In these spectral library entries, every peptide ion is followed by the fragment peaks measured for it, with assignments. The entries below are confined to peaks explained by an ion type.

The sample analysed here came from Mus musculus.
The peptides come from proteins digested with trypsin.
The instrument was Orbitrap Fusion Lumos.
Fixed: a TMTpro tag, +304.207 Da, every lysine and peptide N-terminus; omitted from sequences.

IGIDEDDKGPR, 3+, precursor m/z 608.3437
(112.087,43) imm(R-NH3)
(175.117,239) y(1)
(255.144,110) y(2)-NH3
(272.171,103) y(2)
(305.214,419) tag ion
(312.166,141) y(3)-NH3
(329.193,173) y(3)
(390.303,240) a(1)
(418.298,522) b(1)
(475.319,201) b(2)
(560.407,45) a(3)
(588.403,156) b(3)
(703.430,442) b(4)
(744.467,62) y(4)-NH3
(761.494,999) y(4)
(876.521,580) y(5)
(947.498,273) b(6)
(991.547,180) y(6)
(1062.526,353) b(7)
(1102.585,45) y(7)-H2O
(1120.591,623) y(7)
(1235.620,197) y(8)
(1405.721,594) y(10)
(1494.828,125) b(8)
(1551.846,101) b(9)
Reliability: 99%

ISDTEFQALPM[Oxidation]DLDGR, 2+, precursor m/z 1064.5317
(175.118,95) y(1)
(232.139,999) y(2)
(305.214,199) tag ion
(330.141,67) y(3)-NH3
(347.166,56) y(3)
(390.302,292) a(1)
(418.297,732) b(1)
(460.249,572) y(4)
(505.329,108) b(2)
(575.276,144) y(5)
(620.355,474) b(3)
(658.310,48) y(6)-CH4SO
(721.404,80) b(4)
(755.365,622) y(7)-CH4SO
(802.339,76) y(7)-NH3
(819.362,287) y(7)
(822.449,83) a(5)
(832.431,52) b(5)-H2O
(850.442,314) b(5)
(868.448,101) y(8)-CH4SO
(939.486,224) y(9)-CH4SO
(997.506,295) b(6)
(1003.478,50) y(9)
(1067.541,116) y(10)-CH4SO
(1097.574,65) a(7)
(1125.568,437) b(7)
(1168.610,52) a(8)
(1196.605,612) b(8)
(1214.609,209) y(11)-CH4SO
(1281.694,109) a(9)
(1309.690,542) b(9)
(1343.659,86) y(12)-CH4SO
(1444.701,386) y(13)-CH4SO
(1508.706,114) y(13)
(1559.727,87) y(14)-CH4SO
(1646.756,359) y(15)-CH4SO
(1710.746,101) y(15)
Reliability: 99%

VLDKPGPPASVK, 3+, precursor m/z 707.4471
(305.214,186) tag ion
(404.282,64) b(1)
(451.319,999) y(1)
(550.387,407) y(2)
(632.392,94) b(3)
(637.419,39) y(3)
(661.419,85) int. LDK
(805.508,51) y(5)
(902.558,85) y(6)
(959.581,29) y(7)
(1056.633,104) y(8)
(1064.693,73) b(4)
(1218.767,38) b(6)
(1488.935,37) y(9)
Reliability: 99%

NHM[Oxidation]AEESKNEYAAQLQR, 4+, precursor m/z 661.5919
(110.071,332) imm(H)
(136.075,50) imm(Y)
(175.118,219) y(1)
(270.147,74) b(2)-NH3²⁺
(305.214,351) tag ion
(391.262,65) a(1)
(416.262,56) y(3)
(419.256,636) b(1)
(528.320,540) a(2)
(539.287,58) b(2)-NH3
(544.319,70) y(4)
(556.315,999) b(2)
(615.356,190) y(5)
(686.393,333) y(6)
(703.350,422) b(3)
(774.387,91) b(4)
(839.433,76) b(5)-CH4SO
(849.455,325) y(7)
(861.961,52) y(12)-H2O²⁺
(903.431,93) b(5)
(960.490,48) y(8)-H2O
(978.497,173) y(8)
(1092.541,269) y(9)
(1524.839,93) y(10)
(1611.875,161) y(11)
(1740.918,125) y(12)
(1869.958,192) y(13)
(1940.993,210) y(14)
(2024.031,86) y(15)-CH4SO
Reliability: 99%

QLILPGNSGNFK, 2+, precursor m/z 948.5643
(120.080,42) imm(F)
(155.081,23) int. PG
(269.123,28) int. PGN
(305.213,196) tag ion
(405.277,127) a(1)
(433.272,714) b(1)
(451.319,276) y(1)
(518.361,158) a(2)
(527.217,32) int. PGNSGN
(546.356,797) b(2)
(598.387,132) y(2)
(631.444,174) a(3)
(659.440,927) b(3)
(712.429,75) y(3)
(744.529,57) a(4)
(769.451,103) y(4)
(772.523,603) b(4)
(856.482,142) y(5)
(1027.546,111) y(7)
(1040.639,28) b(7)
(1106.585,64) y(8)-H2O
(1107.577,139) y(8)-NH3
(1124.598,999) y(8)
(1219.673,30) y(9)-H2O
(1237.683,218) y(9)
(1350.770,55) y(10)
(1463.845,34) y(11)
Reliability: 99%